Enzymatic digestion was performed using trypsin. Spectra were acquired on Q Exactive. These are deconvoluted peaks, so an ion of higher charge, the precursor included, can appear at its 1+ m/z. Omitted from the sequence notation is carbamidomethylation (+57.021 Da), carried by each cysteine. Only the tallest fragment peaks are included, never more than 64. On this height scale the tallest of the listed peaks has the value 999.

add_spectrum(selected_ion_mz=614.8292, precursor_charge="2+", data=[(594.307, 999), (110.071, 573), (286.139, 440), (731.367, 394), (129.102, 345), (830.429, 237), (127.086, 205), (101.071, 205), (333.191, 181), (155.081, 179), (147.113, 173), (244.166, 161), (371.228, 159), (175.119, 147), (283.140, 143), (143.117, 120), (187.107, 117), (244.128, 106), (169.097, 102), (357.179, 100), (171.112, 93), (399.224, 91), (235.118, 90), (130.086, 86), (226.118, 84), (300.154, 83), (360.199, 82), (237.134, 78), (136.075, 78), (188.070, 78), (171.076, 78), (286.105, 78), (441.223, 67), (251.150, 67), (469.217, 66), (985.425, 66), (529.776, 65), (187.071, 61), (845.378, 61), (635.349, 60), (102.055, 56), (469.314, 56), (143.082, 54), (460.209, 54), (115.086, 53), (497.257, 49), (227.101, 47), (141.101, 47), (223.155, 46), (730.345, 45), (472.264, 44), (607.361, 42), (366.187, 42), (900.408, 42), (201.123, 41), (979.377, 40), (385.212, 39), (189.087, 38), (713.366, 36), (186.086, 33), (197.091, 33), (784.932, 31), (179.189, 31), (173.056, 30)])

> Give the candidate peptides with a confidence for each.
{"VADIVHPHGQR": 0.99}

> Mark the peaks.
101.071 immonium Q, 110.071 immonium H, 143.117 a2, 171.112 b2, 175.119 y1, 186.086 internal GQ, 187.071 internal AD, 235.118 internal HP, 237.134 internal VH, 286.139 b3, 300.154 internal ADI, 360.199 y3, 366.187 y6 2+, 371.228 a4, 399.224 b4, 472.264 y8 2+, 497.257 y4, 529.776 y9 2+, 594.307 y5, 635.349 b6, 731.367 y6, 830.429 y7

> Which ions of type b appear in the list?
b2, b3, b4 and b6.

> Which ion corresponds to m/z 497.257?
For m/z 497.257, the assignment is y4: the last 4 residues (HGQR), charge 1+.

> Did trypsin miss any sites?
No.

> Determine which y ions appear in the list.
y1, y3, y4, y5, y6, y7, y8 and y9.